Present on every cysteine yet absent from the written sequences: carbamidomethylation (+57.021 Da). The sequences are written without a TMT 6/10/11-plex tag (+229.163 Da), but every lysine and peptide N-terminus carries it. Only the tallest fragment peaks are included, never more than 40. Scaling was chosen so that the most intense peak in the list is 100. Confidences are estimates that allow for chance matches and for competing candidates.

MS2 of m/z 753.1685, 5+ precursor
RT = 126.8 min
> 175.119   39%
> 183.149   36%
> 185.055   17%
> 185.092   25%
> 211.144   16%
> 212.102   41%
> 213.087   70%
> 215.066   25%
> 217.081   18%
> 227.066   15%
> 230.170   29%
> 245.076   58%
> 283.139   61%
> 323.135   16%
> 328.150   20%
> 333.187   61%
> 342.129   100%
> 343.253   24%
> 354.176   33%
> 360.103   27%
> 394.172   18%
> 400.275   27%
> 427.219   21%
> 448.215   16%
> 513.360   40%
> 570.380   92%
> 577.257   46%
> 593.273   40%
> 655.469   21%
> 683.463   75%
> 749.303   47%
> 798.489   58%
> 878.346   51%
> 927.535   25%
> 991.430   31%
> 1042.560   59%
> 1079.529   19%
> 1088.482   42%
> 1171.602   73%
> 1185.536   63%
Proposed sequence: LGLGIDEDEVAAEEPNAAVPDEIPPLEGDEDASR (0.99)
Mass error: +1.5 ppm | Matched intensity: 92% | Bond coverage: 18 of 33 | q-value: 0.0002 | From protein: Heat shock protein HSP 90-beta (HSP90AB1, P08238) | Position in protein: 686-719 | Taxon: Homo sapiens | Measured neutral mass: 3760.806 Da
Annotation: y1 175.119, IP-CO internal 183.149, PD-CO internal 185.092, IP internal 211.144, PN internal 212.102, PD internal 213.087, DE-CO internal 217.081, DE-H2O internal 227.066, cleaved tag 230.170, DE internal 245.076, PNA internal 283.139, y3 333.187, PDE internal 342.129, b1 343.253, PNAA internal 354.176, DED internal 360.103, b2 400.275, y4 448.215, b3 513.360, b4 570.380, y5 577.257, y11^2 593.273, a5 655.469, b5 683.463, y7 749.303, b6 798.489, y8 878.346, b7 927.535, y9 991.430, b8 1042.560, y10 1088.482, b9 1171.602, y11 1185.536

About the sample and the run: In terms of species, the sample is from Homo sapiens. The sample: strain: KKU-100; material: biliary tract cancer cells; extract: whole proteome. For digestion, trypsin was used. Which instrument? Q Exactive.